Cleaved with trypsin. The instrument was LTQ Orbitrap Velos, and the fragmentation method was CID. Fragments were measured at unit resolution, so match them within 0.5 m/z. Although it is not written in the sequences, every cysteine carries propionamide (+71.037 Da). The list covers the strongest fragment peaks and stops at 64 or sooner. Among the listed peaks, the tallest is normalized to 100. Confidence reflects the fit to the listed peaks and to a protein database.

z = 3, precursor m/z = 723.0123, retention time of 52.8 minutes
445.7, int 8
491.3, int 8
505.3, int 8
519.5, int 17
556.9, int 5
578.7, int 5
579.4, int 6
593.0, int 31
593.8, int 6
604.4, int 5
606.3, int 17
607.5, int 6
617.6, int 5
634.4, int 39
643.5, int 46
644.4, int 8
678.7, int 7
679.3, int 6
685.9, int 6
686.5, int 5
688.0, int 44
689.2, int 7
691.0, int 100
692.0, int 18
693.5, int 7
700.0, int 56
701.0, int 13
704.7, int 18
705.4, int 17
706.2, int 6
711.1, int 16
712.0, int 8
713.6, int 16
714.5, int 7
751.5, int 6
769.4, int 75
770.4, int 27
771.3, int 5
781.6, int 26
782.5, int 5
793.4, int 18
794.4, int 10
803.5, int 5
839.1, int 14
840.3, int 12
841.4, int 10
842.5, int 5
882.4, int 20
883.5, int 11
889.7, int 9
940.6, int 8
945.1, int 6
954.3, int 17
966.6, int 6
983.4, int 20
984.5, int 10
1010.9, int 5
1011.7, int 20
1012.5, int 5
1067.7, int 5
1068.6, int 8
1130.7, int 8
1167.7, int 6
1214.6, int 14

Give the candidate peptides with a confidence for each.
VHGHFGSAPFFTIYDTENK, 99%

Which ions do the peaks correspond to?
691.0 → b13-H2O^2
769.4 → y6
700.0 → b13^2
643.5 → b12^2
688.0 → y11^2
634.4 → b12-H2O^2
593.0 → b11^2
770.4 → y6 13C
781.6 → b14^2
983.4 → y8
882.4 → y7
793.4 → b8
606.3 → y5
519.5 → b10^2
954.3 → b17^2
839.1 → b15^2
883.5 → y7 13C
984.5 → y8 13C
794.4 → b8 13C
889.7 → b16^2
491.3 → y4
445.7 → b9^2
1130.7 → y9

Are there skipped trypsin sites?
Count: 0.

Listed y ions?
y4, y5, y6, y7, y8, y9 and y11.

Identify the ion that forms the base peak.
You are looking at b13-H2O^2 at m/z 691.0, which corresponds to the first 13 residues (VHGHFGSAPFFTI), charge 2+ after loss of water.